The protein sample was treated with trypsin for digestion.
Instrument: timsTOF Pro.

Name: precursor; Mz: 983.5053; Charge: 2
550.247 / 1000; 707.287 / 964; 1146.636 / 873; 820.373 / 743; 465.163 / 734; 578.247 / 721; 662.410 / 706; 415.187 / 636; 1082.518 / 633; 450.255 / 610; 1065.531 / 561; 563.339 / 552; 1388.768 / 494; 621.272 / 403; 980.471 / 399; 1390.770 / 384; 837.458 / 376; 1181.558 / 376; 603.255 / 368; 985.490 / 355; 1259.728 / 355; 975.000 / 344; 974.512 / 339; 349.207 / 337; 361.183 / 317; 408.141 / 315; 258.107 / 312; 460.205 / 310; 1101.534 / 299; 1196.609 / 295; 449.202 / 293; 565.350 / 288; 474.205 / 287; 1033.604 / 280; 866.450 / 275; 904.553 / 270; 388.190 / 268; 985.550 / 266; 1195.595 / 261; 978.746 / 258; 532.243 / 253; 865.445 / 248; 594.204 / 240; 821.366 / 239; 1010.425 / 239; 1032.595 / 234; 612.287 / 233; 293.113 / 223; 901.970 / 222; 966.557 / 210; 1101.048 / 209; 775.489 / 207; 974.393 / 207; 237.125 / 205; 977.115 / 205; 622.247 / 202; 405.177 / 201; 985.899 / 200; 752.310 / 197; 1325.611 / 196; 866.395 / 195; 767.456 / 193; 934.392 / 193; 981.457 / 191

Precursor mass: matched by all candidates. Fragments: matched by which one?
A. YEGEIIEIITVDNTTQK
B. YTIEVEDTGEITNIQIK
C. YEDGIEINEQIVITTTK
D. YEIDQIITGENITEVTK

The answer is C. The counts of b and y ions that match are 3 for A, 1 for B, 17 for C and 3 for D.

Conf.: near certain, 99%
Fragment annotation:
m/z 550.25: a(5)
m/z 707.29: b(6)
m/z 1146.64: y(10)
m/z 820.37: b(7)
m/z 465.16: b(4)
m/z 578.25: b(5)
m/z 662.41: y(6)
m/z 450.26: y(4)
m/z 563.34: y(5)
m/z 1388.77: y(12)
m/z 837.46: y(15)++
m/z 1259.73: y(11)
m/z 975.00: precursor-NH3++
m/z 974.51: precursor-H2O++
m/z 349.21: y(3)
m/z 408.14: b(3)
m/z 258.11: int(EQ)
m/z 1033.60: y(9) isotope
m/z 1032.60: y(9)
m/z 293.11: b(2)
m/z 901.97: y(16)++
m/z 775.49: y(7)